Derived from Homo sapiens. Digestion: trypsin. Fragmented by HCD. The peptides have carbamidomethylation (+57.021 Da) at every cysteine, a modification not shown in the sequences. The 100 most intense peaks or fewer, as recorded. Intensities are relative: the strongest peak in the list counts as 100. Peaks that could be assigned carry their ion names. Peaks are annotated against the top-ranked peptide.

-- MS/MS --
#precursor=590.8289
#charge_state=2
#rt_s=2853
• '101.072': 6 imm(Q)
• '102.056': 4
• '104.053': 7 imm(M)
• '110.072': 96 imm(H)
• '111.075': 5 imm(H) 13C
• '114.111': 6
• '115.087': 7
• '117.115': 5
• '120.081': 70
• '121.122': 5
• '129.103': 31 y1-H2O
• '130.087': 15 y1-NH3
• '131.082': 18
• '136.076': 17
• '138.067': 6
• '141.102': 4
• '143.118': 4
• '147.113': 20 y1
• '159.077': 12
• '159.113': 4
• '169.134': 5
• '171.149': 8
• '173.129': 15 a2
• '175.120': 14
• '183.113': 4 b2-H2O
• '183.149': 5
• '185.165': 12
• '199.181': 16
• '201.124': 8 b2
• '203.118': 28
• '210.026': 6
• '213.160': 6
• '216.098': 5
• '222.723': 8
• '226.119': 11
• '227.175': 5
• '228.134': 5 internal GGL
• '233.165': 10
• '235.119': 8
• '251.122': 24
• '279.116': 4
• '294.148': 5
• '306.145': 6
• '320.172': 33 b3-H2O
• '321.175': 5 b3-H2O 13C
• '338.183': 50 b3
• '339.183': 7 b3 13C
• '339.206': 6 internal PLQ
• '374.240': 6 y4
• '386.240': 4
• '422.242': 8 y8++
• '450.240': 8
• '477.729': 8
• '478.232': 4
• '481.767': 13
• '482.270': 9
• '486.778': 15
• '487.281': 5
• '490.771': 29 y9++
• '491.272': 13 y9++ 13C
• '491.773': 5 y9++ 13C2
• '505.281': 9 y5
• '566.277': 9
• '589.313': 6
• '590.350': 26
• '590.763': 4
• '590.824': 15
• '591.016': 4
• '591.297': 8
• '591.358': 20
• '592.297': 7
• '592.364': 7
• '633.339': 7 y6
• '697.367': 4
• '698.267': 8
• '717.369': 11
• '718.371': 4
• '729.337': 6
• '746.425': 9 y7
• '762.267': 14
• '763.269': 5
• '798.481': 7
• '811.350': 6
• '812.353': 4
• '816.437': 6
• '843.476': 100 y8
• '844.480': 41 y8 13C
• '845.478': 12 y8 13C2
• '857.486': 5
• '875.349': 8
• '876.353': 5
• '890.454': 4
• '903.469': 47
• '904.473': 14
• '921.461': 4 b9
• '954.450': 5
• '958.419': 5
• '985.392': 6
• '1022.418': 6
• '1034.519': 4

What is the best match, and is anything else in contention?
1) SLHPLQMGGLK - 0.99